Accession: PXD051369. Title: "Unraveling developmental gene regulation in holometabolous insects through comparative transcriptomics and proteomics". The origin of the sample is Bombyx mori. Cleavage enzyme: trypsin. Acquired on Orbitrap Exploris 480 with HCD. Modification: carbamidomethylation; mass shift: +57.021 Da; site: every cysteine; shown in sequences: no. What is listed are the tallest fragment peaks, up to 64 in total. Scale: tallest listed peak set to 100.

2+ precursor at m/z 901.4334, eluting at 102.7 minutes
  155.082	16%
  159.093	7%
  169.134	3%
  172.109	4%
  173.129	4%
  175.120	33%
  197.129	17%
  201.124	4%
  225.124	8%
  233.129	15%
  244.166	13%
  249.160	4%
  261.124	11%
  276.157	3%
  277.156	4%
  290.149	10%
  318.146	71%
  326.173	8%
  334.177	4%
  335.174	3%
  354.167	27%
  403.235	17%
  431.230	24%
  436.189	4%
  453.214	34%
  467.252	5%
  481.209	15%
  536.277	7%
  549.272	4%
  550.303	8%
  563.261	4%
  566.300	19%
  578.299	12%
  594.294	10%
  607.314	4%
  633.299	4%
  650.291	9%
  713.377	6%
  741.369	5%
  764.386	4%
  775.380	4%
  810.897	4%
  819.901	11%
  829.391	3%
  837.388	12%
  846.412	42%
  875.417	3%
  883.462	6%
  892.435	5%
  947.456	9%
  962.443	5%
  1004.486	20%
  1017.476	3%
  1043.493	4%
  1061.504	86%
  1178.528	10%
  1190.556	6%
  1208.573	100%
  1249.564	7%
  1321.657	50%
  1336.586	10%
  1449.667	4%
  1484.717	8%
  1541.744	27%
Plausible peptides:
  YPGYLFGGTPVSSWDR (prob. 0.99)
PTMs: none; Calculated monoisotopic mass: 1800.8471 Da; Intensity explained: 79%; Bonds covered: 13 of 15; Order taken from the database: P10-V11, S13-W14
Assigned peaks: int PG = 155.082, W immonium = 159.093, int PV-CO = 169.134, y1+ = 175.120, int PV = 197.129, a2+ = 233.129, int YL-CO = 249.160, b2+ = 261.124, int YL = 277.156, y2+ = 290.149, b3+ = 318.146, int GYL = 334.177, int PGYL = 431.230, a4+ = 453.214, b4+ = 481.209, y4+ = 563.261, a5+ = 566.300, int PGYLF = 578.299, b5+ = 594.294, y5+ = 650.291, b6+ = 741.369, y15-H2O++ = 810.897, y15++ = 819.901, y7-NH3+ = 829.391, b8-H2O+ = 837.388, y7+ = 846.412, precursor-H2O++ = 892.435, y8+ = 947.456, y9+ = 1004.486, y10-H2O+ = 1043.493, y10+ = 1061.504, y11-H2O+ = 1190.556, y11+ = 1208.573, y12+ = 1321.657, y13+ = 1484.717, y14+ = 1541.744